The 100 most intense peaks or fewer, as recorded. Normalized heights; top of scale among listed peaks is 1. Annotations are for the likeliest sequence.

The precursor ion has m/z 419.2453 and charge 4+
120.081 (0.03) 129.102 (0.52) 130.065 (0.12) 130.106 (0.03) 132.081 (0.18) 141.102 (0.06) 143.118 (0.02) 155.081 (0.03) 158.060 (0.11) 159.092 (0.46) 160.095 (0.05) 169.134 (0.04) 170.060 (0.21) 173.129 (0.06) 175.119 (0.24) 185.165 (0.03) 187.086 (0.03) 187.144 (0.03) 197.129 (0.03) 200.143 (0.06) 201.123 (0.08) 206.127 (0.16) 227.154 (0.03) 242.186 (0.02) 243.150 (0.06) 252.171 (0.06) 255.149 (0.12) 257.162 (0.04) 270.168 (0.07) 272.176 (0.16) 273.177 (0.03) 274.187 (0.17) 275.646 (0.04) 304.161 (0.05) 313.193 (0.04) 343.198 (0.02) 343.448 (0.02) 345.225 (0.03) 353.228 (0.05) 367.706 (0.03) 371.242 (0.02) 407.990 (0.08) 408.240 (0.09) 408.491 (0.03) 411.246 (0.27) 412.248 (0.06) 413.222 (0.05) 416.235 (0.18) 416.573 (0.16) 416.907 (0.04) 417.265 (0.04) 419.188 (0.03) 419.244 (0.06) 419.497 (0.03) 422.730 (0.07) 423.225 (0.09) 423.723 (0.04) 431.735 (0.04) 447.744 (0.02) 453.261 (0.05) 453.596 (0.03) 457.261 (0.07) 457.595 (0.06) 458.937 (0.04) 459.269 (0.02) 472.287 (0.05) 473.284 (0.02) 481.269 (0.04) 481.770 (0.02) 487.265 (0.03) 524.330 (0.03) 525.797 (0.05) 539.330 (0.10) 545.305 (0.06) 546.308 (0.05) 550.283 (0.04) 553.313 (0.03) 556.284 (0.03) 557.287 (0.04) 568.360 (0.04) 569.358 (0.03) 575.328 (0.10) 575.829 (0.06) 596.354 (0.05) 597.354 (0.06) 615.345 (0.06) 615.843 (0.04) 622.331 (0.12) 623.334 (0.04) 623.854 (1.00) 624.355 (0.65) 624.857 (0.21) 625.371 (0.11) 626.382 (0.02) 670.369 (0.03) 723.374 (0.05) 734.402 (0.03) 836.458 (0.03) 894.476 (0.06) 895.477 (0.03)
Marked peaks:
  623.854 y11^2+
  624.355 y11^2+ isotope
  159.092 W immonium
  411.246 y3
  175.119 y1
  624.857 y11^2+ 2nd isotope
  416.235 y11^3+
  274.187 y2
  272.176 a2
  416.573 y11^3+ isotope
  206.127 y3^2+
  622.331 internal PVRPGD
  575.328 y10^2+
  615.345 y11-NH3^2+
  894.476 y8
  412.248 y3 isotope
  575.829 y10^2+ isotope
  419.244 precursor^4+
  723.374 y6-NH3
  353.228 internal PVR
  160.095 W immonium isotope
  525.797 y9^2+
  313.193 y5^2+
  615.843 y11-NH3^2+ isotope
  416.907 y11^3+ 2nd isotope
  623.334 internal PVRPGD isotope
  458.937 y12^3+
  257.162 y2-NH3
  169.134 internal PV-CO
  524.330 y4
  419.497 precursor^4+ isotope
  155.081 internal PG
  895.477 y8 isotope
  273.177 a2 isotope
  197.129 internal PV
  459.269 y12^3+ isotope
  447.744 y8^2+
  242.186 internal LK
Sequence: WLKPVRPGDTLHVR [0.99]
PTMs: none
Elemental formula: C77H124N24O18
Precursor mass error: -0.3 ppm
Bond coverage: 10 of 13
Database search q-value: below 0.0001

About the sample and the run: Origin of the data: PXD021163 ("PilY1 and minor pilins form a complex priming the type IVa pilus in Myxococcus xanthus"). The sample was prepared from Myxococcus xanthus DK 1622. Recorded for this sample: strain: DK1622 derivative. The peptides come from proteins digested with trypsin. Spectrometer: Q Exactive.